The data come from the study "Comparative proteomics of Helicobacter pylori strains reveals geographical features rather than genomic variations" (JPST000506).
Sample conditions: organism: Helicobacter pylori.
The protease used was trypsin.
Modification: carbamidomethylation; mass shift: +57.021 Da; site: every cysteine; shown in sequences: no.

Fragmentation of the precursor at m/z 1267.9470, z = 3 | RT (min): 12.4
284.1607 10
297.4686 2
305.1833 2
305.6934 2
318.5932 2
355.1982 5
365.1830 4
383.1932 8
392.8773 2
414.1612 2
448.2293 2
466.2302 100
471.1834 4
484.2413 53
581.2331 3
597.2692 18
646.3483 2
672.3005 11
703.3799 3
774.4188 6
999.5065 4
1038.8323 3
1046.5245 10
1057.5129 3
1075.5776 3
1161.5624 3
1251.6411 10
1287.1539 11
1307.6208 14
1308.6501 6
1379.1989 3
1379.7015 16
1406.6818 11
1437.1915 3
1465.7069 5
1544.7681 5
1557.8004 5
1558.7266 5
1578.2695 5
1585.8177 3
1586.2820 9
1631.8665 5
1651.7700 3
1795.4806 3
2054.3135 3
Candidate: QASITMGPSGNGGAAGAFLDAALAQHVFNSANAGNDLSAK
Estimated confidence: tentative, 60%
Observed mass: 3800.819 Da
Peak labels: 305.18 y3+, 383.19 b4-NH3+, 484.24 b5-NH3+, 672.30 b7-NH3+, 1057.51 y21++, 1161.56 y12+, 1251.64 y25++, 1287.15 y26++, 1308.65 y13+, 1379.70 y29++, 1544.77 y15+, 1558.73 b18-NH3+, 1578.27 b34++